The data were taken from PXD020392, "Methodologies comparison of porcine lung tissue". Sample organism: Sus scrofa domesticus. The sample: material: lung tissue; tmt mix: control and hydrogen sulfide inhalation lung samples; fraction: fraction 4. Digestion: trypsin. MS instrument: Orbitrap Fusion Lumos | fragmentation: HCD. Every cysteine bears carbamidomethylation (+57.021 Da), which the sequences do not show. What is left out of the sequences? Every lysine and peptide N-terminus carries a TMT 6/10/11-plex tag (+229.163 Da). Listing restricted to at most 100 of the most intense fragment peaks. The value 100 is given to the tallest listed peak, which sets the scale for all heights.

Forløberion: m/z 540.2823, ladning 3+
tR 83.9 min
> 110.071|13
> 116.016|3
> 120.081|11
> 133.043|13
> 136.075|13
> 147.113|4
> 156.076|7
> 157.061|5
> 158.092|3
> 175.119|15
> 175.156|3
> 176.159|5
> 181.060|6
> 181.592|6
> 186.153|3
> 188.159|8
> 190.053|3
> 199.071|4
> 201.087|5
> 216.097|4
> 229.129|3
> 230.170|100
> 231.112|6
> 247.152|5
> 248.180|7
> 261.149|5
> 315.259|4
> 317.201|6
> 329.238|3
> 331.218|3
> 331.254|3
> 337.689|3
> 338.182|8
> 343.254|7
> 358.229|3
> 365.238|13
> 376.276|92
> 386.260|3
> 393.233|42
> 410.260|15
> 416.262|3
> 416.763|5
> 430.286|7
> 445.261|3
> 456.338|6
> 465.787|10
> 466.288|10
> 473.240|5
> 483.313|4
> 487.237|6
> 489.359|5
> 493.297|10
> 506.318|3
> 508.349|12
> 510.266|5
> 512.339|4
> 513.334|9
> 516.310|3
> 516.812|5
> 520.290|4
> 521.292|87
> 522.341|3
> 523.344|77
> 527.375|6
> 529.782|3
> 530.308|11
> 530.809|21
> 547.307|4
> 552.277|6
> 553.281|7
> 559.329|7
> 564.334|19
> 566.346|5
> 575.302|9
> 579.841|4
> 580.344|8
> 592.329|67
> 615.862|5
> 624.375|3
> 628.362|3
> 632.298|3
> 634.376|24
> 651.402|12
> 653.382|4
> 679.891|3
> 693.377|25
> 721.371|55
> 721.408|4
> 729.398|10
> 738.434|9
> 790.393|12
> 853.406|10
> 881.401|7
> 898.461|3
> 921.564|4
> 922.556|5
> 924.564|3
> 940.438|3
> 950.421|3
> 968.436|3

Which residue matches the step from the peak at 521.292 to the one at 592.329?
The separation is 71.037, consistent with alanine (A) at residue mass 71.037.

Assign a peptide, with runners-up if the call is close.
YQAECSQFK
Probability correct: 0.99
Could also be: none found

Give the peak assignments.
F immonium (120.081), C(cam) immonium (133.043), Y immonium (136.075), internal AE (201.087), internal SQ (216.097), cleaved tag (230.170), a_1 (365.238), y_1 (376.276), b_1 (393.233), a_2 (493.297), y_2-NH3 (506.318), b_2 (521.292), y_2 (523.344), a_3 (564.334), b_3-NH3 (575.302), b_3 (592.329), y_3-NH3 (634.376), y_3 (651.402), a_4 (693.377), b_4 (721.371), y_4-NH3 (721.408), y_4 (738.434), a_5 (853.406), b_5 (881.401), y_5 (898.461), a_6 (940.438), b_6-H2O (950.421), b_6 (968.436)